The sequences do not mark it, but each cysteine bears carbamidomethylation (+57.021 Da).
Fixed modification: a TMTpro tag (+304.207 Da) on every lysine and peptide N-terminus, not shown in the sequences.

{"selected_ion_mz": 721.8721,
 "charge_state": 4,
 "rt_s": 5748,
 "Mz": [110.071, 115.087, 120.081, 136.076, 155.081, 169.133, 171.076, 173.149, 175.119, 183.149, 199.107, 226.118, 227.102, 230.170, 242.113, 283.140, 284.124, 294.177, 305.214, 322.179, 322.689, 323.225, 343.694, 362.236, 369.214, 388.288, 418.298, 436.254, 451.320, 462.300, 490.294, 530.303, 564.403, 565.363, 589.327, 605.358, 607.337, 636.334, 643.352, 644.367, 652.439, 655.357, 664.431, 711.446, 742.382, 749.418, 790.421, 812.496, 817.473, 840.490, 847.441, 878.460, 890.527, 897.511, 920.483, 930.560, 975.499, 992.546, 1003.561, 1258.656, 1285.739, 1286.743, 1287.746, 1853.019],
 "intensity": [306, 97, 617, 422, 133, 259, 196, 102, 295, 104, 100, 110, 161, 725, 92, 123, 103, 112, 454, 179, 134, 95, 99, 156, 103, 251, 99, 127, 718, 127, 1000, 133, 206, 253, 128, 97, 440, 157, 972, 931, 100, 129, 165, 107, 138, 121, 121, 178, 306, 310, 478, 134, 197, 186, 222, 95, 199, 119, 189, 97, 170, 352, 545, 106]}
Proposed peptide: GQPGPVGP(ox)QGYNGPP(ox)GLQGFP(ox)GLQGR 25% / GQPGPVGPQGYNGP(ox)P(ox)GLQGFP(ox)GLQGR 10%
Precursor neutral mass: 2883.459 Da
Peaks accounted for (top candidate):
490.29 b2+
643.35 y6+
644.37 b4+
120.08 imm. F
847.44 y8+
305.21 cleaved tag
136.08 imm. Y
840.49 b6+
175.12 y1+
975.50 y9+
171.08 int(GP(ox))
897.51 b7+
322.18 y6++
812.50 a6+
362.24 b1+
530.30 y5+
155.08 int(PG)
462.30 a2+
283.14 int(QPG)
790.42 y7+
992.55 b8-H2O+
226.12 int(QP)
1258.66 y12+
242.11 int(P(ox)Q)

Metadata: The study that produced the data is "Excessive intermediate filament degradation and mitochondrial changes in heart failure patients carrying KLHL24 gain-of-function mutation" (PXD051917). This sample is of Homo sapiens origin. Digestion protease: trypsin. Fragmentation: HCD; instrument: Orbitrap Exploris 480.